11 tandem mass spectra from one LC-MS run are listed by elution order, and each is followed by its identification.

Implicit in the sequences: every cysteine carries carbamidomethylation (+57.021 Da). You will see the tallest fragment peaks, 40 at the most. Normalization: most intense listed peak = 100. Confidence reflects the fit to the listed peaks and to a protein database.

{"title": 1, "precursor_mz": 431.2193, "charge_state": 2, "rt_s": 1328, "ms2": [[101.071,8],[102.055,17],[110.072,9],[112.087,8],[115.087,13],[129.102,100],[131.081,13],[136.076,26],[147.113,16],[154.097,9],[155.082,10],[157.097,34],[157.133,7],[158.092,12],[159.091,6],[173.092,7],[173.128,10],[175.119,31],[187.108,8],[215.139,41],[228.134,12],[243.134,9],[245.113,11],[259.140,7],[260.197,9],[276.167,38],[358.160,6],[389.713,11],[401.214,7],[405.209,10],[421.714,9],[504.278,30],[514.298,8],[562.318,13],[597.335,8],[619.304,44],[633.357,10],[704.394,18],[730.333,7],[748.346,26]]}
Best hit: LEDVETR, very strong
Monoisotopic mass: 860.4240 Da
Cleavages seen: 6 of 6
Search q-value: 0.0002
Taxon: Synechococcus elongatus
Observed mass: 860.424 Da
Fragment assignments:
175.119 y(1)
276.167 y(2)
405.209 y(3)
504.278 y(4)
619.304 y(5)
748.346 y(6)
243.134 b(2)
358.160 b(3)
158.092 y(1)-NH3
259.140 y(2)-NH3
730.333 y(6)-H2O
215.139 a(2)
102.055 Imm-E
112.087 Imm-R-NH3

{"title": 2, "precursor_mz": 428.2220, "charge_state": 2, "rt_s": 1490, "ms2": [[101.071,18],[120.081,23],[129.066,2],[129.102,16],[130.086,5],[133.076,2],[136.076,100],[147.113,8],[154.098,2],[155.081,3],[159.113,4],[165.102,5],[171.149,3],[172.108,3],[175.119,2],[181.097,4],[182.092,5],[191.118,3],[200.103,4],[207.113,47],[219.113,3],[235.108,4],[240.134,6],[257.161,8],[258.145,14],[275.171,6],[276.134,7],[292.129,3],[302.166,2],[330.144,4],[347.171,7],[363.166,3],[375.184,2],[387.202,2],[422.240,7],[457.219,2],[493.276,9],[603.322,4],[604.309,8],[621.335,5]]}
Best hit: AYQAFQK, very strong
Monoisotopic mass: 854.4287 Da
Cleavages seen: 5 of 6
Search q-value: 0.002
Taxon: Synechococcus elongatus
Observed mass: 854.429 Da
Fragment assignments:
147.113 y(1)
275.171 y(2)
422.240 y(3)
493.276 y(4)
621.335 y(5)
235.108 b(2)
363.166 b(3)
129.102 y(1)-H2O
130.086 y(1)-NH3
257.161 y(2)-H2O
258.145 y(2)-NH3
604.309 y(5)-NH3
207.113 a(2)
172.108 QA-CO internal
191.118 AF-CO internal
200.103 QA internal
219.113 AF internal
276.134 FQ internal
292.129 YQ internal
347.171 QAF internal
101.071 Imm-Q
120.081 Imm-F
136.076 Imm-Y

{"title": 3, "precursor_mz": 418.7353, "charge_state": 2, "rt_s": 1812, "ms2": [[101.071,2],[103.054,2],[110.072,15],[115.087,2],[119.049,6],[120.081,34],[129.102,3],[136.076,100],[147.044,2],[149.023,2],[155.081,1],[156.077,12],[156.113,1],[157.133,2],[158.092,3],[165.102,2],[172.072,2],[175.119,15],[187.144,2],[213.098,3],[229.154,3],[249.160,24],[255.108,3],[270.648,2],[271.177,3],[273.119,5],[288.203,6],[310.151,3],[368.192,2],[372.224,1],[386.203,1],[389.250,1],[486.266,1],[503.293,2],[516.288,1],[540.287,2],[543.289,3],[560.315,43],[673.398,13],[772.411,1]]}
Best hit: YLGNTIR, very strong
Monoisotopic mass: 835.4552 Da
Cleavages seen: 6 of 6
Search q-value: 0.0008
Taxon: Synechococcus elongatus
Observed mass: 835.456 Da
Fragment assignments:
175.119 y(1)
288.203 y(2)
389.250 y(3)
503.293 y(4)
560.315 y(5)
673.398 y(6)
158.092 y(1)-NH3
271.177 y(2)-NH3
372.224 y(3)-NH3
486.266 y(4)-NH3
543.289 y(5)-NH3
249.160 a(2)
172.072 GN internal
255.108 GNT-H2O internal
273.119 GNT internal
386.203 LGNT internal
136.076 Imm-Y

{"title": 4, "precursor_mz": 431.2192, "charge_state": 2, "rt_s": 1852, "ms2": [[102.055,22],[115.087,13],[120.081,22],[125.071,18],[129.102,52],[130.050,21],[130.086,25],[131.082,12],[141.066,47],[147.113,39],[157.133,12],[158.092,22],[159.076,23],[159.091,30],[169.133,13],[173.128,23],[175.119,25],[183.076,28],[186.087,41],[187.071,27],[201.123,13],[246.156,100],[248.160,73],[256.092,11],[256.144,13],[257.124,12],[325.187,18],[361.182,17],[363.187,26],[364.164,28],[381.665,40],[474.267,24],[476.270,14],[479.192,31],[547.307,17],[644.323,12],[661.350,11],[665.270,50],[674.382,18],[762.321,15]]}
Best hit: [Acetyl]-SANALDTK, very strong
Monoisotopic mass: 860.4240 Da
Cleavages seen: 7 of 7
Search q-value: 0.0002
Taxon: Synechococcus elongatus
Observed mass: 860.424 Da
Fragment assignments:
147.113 y(1)
248.160 y(2)
363.187 y(3)
476.270 y(4)
547.307 y(5)
661.350 y(6)
130.050 b(1)
129.102 y(1)-H2O
130.086 y(1)-NH3
644.323 y(6)-NH3
183.076 b(2)-H2O
102.055 a(1)
257.124 ANA internal

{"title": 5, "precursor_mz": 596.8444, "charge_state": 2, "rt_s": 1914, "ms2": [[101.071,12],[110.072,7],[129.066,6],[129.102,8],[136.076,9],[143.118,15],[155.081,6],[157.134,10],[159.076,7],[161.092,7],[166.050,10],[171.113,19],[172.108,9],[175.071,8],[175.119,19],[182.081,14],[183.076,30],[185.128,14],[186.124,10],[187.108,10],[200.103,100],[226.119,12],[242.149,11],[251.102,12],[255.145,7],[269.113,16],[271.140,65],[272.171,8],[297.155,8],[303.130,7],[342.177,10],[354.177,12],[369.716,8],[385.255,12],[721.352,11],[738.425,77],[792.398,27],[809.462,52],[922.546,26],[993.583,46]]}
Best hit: AQAIAPQQPLR, strong
Monoisotopic mass: 1191.6724 Da
Cleavages seen: 6 of 10
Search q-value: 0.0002
Observed mass: 1191.674 Da
Fragment assignments:
175.119 y(1)
385.255 y(3)
738.425 y(6)
369.716 y(6)^2
809.462 y(7)
922.546 y(8)
993.583 y(9)
200.103 b(2)
271.140 b(3)
183.076 b(2)-NH3
172.108 a(2)
157.134 AI-CO internal
185.128 AI internal
226.119 PQ internal
297.155 APQ internal
354.177 PQQ internal
101.071 Imm-Q

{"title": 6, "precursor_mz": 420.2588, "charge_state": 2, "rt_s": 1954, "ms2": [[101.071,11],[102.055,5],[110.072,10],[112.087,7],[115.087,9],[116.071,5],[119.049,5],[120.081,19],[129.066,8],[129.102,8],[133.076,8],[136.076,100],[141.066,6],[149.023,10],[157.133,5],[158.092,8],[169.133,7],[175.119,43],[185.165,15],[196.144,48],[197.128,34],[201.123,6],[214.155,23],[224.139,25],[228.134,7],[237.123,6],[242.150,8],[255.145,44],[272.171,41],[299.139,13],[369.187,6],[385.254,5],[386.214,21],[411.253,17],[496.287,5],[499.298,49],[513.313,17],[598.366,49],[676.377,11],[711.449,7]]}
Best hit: QLVLNPR, very strong
Monoisotopic mass: 838.5025 Da
Cleavages seen: 6 of 6
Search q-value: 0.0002
Observed mass: 838.503 Da
Fragment assignments:
175.119 y(1)
272.171 y(2)
386.214 y(3)
499.298 y(4)
598.366 y(5)
711.449 y(6)
242.150 b(2)
158.092 y(1)-NH3
255.145 y(2)-NH3
369.187 y(3)-NH3
224.139 b(2)-H2O
101.071 a(1)
214.155 a(2)
411.253 precursor-H2O^2
228.134 LN internal
112.087 Imm-R-NH3

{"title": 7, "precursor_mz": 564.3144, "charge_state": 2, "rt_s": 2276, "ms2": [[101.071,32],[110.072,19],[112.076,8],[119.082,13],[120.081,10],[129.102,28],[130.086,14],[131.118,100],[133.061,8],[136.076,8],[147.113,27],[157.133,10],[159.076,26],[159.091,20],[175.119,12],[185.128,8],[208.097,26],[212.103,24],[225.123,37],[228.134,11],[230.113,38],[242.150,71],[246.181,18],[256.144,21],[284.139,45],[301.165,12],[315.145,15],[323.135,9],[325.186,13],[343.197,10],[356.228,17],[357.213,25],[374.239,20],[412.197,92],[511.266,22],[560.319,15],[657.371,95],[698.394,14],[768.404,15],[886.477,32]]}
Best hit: LQTQPWQVK, very strong
Monoisotopic mass: 1126.6135 Da
Cleavages seen: 7 of 8
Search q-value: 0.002
Taxon: Synechococcus elongatus
Observed mass: 1126.614 Da
Fragment assignments:
147.113 y(1)
246.181 y(2)
374.239 y(3)
560.319 y(4)
657.371 y(5)
886.477 y(7)
242.150 b(2)
343.197 b(3)
129.102 y(1)-H2O
130.086 y(1)-NH3
356.228 y(3)-H2O
357.213 y(3)-NH3
768.404 y(6)-NH3
225.123 b(2)-NH3
325.186 b(3)-H2O
412.197 QPW internal
511.266 PWQV internal
101.071 Imm-Q
159.091 Imm-W

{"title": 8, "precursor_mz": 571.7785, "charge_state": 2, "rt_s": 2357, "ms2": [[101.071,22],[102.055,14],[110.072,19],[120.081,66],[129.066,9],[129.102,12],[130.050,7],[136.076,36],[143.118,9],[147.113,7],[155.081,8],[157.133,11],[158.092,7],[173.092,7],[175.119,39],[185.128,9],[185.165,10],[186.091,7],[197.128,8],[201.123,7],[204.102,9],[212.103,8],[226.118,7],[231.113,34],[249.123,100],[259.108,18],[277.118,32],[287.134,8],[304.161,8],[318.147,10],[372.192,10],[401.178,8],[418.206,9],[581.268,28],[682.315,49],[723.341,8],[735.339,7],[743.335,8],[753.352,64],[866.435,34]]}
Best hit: EFLATYNER, very strong
Monoisotopic mass: 1141.5404 Da
Cleavages seen: 7 of 8
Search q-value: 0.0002
Observed mass: 1141.542 Da
Fragment assignments:
175.119 y(1)
304.161 y(2)
418.206 y(3)
581.268 y(4)
682.315 y(5)
753.352 y(6)
866.435 y(7)
277.118 b(2)
158.092 y(1)-NH3
287.134 y(2)-NH3
401.178 y(3)-NH3
735.339 y(6)-H2O
259.108 b(2)-H2O
372.192 b(3)-H2O
102.055 a(1)
249.123 a(2)
155.081 AT-H2O internal
157.133 LA-CO internal
173.092 AT internal
185.128 LA internal
120.081 Imm-F
136.076 Imm-Y

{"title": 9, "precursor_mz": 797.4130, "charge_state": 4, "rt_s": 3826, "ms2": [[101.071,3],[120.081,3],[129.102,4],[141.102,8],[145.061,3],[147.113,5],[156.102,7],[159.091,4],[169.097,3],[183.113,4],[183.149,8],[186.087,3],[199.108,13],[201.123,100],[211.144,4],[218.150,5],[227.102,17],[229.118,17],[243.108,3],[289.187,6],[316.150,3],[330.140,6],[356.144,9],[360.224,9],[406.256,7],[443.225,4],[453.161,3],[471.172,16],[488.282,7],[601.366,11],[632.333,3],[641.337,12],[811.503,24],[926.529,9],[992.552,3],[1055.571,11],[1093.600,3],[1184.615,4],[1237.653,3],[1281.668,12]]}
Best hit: DISGGQLLLSHVTSGPAASNPEEDPILQAAAK, strong
Monoisotopic mass: 3185.6204 Da
Cleavages seen: 13 of 31
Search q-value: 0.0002
Observed mass: 3185.623 Da
Fragment assignments:
147.113 y(1)
218.150 y(2)
289.187 y(3)
360.224 y(4)
488.282 y(5)
601.366 y(6)
811.503 y(8)
406.256 y(8)^2
926.529 y(9)
1055.571 y(10)
1184.615 y(11)
1281.668 y(12)
641.337 y(12)^2
229.118 b(2)
316.150 b(3)
129.102 y(1)-H2O
632.333 y(12)-H2O^2
201.123 a(2)
141.102 PA-CO internal
145.061 SG internal
169.097 PA internal
183.149 PI-CO internal
186.087 GQ internal
199.108 PE-CO internal
211.144 PI internal
227.102 PE internal
243.108 GGQ internal
330.140 SGGQ internal
356.144 PEE internal
471.172 PEED internal
101.071 Imm-Q

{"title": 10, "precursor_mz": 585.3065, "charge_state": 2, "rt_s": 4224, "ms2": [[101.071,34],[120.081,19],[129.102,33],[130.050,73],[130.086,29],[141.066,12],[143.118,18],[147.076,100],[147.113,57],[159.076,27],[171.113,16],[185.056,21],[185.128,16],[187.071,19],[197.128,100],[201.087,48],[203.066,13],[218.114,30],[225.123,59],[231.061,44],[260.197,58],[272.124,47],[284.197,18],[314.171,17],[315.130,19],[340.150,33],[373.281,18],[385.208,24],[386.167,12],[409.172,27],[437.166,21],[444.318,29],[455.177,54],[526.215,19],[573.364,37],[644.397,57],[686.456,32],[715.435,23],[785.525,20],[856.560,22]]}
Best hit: [Gln->pyro-Glu]-QLDDAAEALLK, very strong
Monoisotopic mass: 1168.5976 Da
Cleavages seen: 9 of 10
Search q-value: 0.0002
Observed mass: 1168.598 Da
Fragment assignments:
147.113 y(1)
260.197 y(2)
373.281 y(3)
444.318 y(4)
573.364 y(5)
644.397 y(6)
715.435 y(7)
225.123 b(2)
340.150 b(3)
455.177 b(4)
526.215 b(5)
129.102 y(1)-H2O
130.086 y(1)-NH3
437.166 b(4)-H2O
197.128 a(2)
159.076 DA-CO internal
185.128 AL internal
187.071 DA internal
201.087 AE internal
203.066 DD-CO internal
231.061 DD internal
272.124 AAE internal
314.171 EAL internal
385.208 AEAL internal
101.071 Imm-Q

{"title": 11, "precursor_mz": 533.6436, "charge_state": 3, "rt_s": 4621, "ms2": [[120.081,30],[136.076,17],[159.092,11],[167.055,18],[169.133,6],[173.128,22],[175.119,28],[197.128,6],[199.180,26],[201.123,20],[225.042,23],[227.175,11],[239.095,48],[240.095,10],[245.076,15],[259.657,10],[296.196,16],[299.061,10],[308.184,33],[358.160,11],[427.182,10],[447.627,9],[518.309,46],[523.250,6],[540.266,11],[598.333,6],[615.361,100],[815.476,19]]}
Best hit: ILSLDELSLPPVFR, strong
Monoisotopic mass: 1597.9079 Da
Cleavages seen: 5 of 13
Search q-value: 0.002
Taxon: Synechococcus elongatus
Observed mass: 1597.909 Da
Fragment assignments:
175.119 y(1)
518.309 y(4)
259.657 y(4)^2
615.361 y(5)
308.184 y(5)^2
815.476 y(7)
227.175 b(2)
598.333 y(5)-NH3
296.196 b(3)-H2O
199.180 a(2)
169.133 PV-CO internal
173.128 LS-CO internal
197.128 PV internal
201.123 LS internal
245.076 DE internal
358.160 LDE internal
120.081 Imm-F

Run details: Sample origin: Synechococcus elongatus PCC 7942 = FACHB-805. The study examines how thylakoid membranes and photosynthetic complexes are formed in the cyanobacterium Synechococcus elongatus PCC 7942. Thylakoid biogenesis was modulated by light: cultures were grown 14 days under growth light or high light, then the high-light culture was moved to low light for 5 days. Thylakoid membrane proteomes were compared across these stages by label-free quantification. Sample conditions: strain: PCC 7942; material: isolated thylakoid membranes; genotype: wild type; medium: BG11; treatment: growth light (40 µmol photons m-2 s-1); time: 14 days. Digestion protease: trypsin. The experiment used Q Exactive as its mass spectrometer.